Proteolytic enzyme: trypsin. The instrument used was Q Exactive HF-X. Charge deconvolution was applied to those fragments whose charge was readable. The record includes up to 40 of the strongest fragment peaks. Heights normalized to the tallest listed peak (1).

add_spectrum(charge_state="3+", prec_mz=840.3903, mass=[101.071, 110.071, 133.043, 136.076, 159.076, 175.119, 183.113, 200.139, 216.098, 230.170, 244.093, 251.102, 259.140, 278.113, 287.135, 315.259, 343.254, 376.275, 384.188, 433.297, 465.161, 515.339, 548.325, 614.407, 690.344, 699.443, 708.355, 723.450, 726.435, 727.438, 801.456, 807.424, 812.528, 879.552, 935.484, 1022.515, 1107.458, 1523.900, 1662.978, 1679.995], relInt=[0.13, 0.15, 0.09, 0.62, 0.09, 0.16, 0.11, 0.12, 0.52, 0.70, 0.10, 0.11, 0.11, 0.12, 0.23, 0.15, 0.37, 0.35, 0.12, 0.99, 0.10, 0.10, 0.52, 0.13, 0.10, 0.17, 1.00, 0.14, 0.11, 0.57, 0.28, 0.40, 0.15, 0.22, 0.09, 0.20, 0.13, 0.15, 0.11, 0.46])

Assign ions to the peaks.
101.071 → Q immonium
133.043 → C(cam) immonium
136.076 → Y immonium
159.076 → b2
216.098 → b3
230.170 → tag ion
244.093 → int(GAD)
259.140 → a4
278.113 → int(YN)
287.135 → b4
376.275 → y1
433.297 → y2
465.161 → int(YGED)
548.325 → y3
690.344 → y4-H2O
708.355 → y4
807.424 → y5
935.484 → y6
1022.515 → y7
1107.458 → b12

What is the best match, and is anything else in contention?
TGGAYGEDLGADYNLSQVC(+57.02)DGK(+229.16)
Probability: 99%

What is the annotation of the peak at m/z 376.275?
That peak, m/z 376.275, is y1: the last residue (K), charge 1+.